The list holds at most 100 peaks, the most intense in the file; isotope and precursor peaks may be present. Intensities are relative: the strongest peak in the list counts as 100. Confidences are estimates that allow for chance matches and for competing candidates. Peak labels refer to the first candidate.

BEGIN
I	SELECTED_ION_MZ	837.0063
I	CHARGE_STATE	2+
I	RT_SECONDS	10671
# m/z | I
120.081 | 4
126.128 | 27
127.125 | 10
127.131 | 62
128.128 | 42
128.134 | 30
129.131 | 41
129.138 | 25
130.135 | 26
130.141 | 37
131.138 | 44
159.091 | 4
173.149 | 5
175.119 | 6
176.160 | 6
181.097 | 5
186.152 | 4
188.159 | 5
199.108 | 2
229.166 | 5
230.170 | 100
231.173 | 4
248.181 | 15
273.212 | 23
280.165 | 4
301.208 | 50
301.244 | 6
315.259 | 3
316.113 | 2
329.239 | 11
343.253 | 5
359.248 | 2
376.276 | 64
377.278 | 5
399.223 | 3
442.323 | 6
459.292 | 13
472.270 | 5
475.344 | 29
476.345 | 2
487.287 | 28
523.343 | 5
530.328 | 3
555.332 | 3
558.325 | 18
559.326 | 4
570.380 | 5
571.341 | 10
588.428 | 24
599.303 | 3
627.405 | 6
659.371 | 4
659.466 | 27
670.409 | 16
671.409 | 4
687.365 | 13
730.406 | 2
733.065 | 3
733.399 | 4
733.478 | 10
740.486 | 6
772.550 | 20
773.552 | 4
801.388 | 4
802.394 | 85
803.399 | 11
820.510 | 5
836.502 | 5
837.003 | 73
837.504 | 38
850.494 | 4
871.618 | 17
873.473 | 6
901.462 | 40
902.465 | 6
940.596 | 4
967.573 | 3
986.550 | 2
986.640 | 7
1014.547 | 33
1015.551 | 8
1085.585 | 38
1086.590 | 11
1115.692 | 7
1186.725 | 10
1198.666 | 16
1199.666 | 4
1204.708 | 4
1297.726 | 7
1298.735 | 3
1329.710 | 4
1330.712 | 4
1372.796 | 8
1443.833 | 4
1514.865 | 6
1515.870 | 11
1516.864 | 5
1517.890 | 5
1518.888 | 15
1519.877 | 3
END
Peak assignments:
126.128  tag reporter
127.125  tag reporter
127.131  tag reporter
128.128  tag reporter
128.134  tag reporter
129.131  tag reporter
129.138  tag reporter
130.135  tag reporter
130.141  tag reporter
131.138  tag reporter
159.091  imm. W
230.170  whole tag
231.173  whole tag M+1
273.212  a1
301.208  b1
316.113  int AED
359.248  y1-NH3
376.276  y1
377.278  y1 M+1
399.223  int DVLA
459.292  a2
475.344  y2
476.345  y2 M+1
487.287  b2
530.328  a3
558.325  b3
559.326  b3 M+1
588.428  y3
659.371  a4
659.466  y4
687.365  b4
772.550  y5
773.552  y5 M+1
802.394  b5
803.399  b5 M+1
837.003  precursor++
837.504  precursor++ M+1
871.618  y6
873.473  a6
901.462  b6
902.465  b6 M+1
986.550  a7
986.640  y7
1014.547  b7
1015.551  b7 M+1
1085.585  b8
1086.590  b8 M+1
1115.692  y8
1186.725  y9
1198.666  b9
1199.666  b9 M+1
1297.726  b10
1298.735  b10 M+1
1372.796  y10
First choice: (tmt)-AWAEDVLALVK(tmt)
Conf.: 99%
Chemical formula: C73[13C]8H131N15[15N]2O20; Calculated mass: 1671.9965 Da; Precursor error: +0.9 ppm; Matched intensity: 83%; Bond coverage: 10 of 10; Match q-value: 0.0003; Organism: Homo sapiens; Residues whose order the peaks leave open: none

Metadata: Taxon: Homo sapiens. Sample conditions: material: lung tissue; clinical group: never-smoker lung adenocarcinoma without EGFR or ALK alteration; extract: tryptic peptides, high-pH reversed-phase fraction, global proteome; fraction: 15. Proteins were subjected to digestion with trypsin. Fragment spectra were generated by HCD and measured on Q Exactive.